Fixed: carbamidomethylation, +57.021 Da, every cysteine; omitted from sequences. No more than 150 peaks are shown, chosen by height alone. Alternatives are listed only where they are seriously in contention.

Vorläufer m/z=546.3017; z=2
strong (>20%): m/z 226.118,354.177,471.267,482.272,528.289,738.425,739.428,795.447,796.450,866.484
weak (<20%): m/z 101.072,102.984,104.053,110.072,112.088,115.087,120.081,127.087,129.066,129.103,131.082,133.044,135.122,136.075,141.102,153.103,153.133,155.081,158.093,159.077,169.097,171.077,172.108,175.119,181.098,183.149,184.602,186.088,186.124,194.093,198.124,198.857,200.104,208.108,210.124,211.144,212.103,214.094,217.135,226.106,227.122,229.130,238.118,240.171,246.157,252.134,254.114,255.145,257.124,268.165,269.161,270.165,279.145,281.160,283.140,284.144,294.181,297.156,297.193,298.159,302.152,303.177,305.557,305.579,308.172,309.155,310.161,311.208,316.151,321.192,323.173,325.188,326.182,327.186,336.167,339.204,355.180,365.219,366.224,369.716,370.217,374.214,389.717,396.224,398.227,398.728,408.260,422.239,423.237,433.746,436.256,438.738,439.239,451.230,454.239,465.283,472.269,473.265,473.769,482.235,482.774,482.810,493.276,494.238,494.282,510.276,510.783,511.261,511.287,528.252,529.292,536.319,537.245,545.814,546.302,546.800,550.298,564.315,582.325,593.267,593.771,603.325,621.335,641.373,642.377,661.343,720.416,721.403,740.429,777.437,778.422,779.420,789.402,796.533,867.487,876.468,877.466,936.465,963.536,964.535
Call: AGPAGPIGPAGAR, confident
Modified residues: none
Molecular formula: C47H78N16O14
Error: +0.5 ppm
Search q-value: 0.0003
From protein: Collagen alpha-1(I) chain (Col1a1, P11087)
Residues: 1061-1073
Protein's organism: Mus musculus
Specificity: one end was not made by the enzyme
Residues whose order the peaks leave open: none
Annotation: a2 101.072, imm(R-NH3) 112.088, internal-GP-CO 127.087, b2 129.066, internal-PA-CO 141.102, internal-GP 155.081, y1-NH3 158.093, internal-PA 169.097, y1 175.119, internal-PI-CO 183.149, a3 198.124, internal-AGA 200.104, b3-H2O 208.108, internal-PI 211.144, b3 226.118, b3 M+1 227.122, y2-NH3 229.130, y2 246.157, internal-GPI 268.165, a4 269.161, a4 M+1 270.165, b4-H2O 279.145, internal-GPAG 283.140, internal-GPAG M+1 284.144, b4 297.156, b4 M+1 298.159, y3 303.177, y7²⁺ 321.192, internal-PAGP 323.173, internal-GPIG 325.188, a5 326.182, a5 M+1 327.186, b5-H2O 336.167, internal-AGPI 339.204, b5 354.177, b5 M+1 355.180, internal-PIGP 365.219, y8²⁺ 369.716, y8²⁺ M+1 370.217, y4 374.214, y9-NH3²⁺ 389.717, y9²⁺ 398.227, y9²⁺ M+1 398.728, a6 423.237, y10²⁺ 433.746, internal-PAGPI 436.256, b6 451.230, y5-NH3 454.239, y5 471.267, y5 M+1 472.269, y11²⁺ 482.272, y11²⁺ M+1 482.774, internal-PAGPIG 493.276, internal-PAGPIG M+1 494.282, y12²⁺ 510.783, y6-NH3 511.261, y12²⁺ M+1 511.287, y6 528.289, y6 M+1 529.292, a7 536.319, prec²⁺ 546.302, prec²⁺ M+1 546.800, b7 564.315, b8-H2O 603.325, b8 621.335, y7 641.373, y7 M+1 642.377, y8-NH3 721.403, y8 738.425, y8 M+1 739.428, y8 M+2 740.429, y9-NH3 778.422, y9-NH3 M+1 779.420, y9 795.447, y9 M+1 796.450, y10 866.484, y10 M+1 867.487, y11 963.536, y11 M+1 964.535

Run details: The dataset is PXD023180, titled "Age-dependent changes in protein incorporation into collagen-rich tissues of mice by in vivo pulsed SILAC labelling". The origin of the sample is Mus musculus. Experimental condition: treatment: pulsed SILAC heavy lysine diet. The protein sample was treated with trypsin for digestion. The technique used to fragment the peptides was HCD.